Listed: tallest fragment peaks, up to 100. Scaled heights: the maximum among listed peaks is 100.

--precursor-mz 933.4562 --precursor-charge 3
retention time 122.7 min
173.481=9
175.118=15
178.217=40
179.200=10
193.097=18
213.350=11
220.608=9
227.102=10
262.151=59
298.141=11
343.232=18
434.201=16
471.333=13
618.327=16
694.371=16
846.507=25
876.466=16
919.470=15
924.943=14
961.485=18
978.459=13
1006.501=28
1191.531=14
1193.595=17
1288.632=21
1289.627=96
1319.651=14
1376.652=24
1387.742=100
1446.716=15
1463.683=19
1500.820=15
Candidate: GYQGLTNC[Carbamidomethyl]MMAALPEDTVVFEKPVK (90%)
Modifications: carbamidomethylation on C8
Elemental formula: C123H196N30O38S3
Mass error: -0.8 ppm
Backbone bonds with an ion: 6 of 24
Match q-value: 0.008
Protein: Peroxisomal N(1)-acetyl-spermine/spermidine oxidase (PAOX, Q6QHF9)
Measured neutral mass: 2797.347 Da
Order not fixed by the main ion series: G1-Y2, Q3-A12, P14-V18, V19-E21, P23-K25
Matched peaks: y_3 at 343.23; y_4 at 471.33; y_7 at 846.51; y_12 at 1387.74; y_12²⁺ at 694.37; y_13 at 1500.82; y_23²⁺ at 1289.63; a_2 at 193.10; int(PE) at 227.10

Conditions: Species: Homo sapiens. Conditions of this sample: material: retinal pigment epithelium, organelle-enriched fraction; clinical group: no AMD (Minnesota Grading System stage 1). The protease here was trypsin. Run on Orbitrap Fusion Lumos.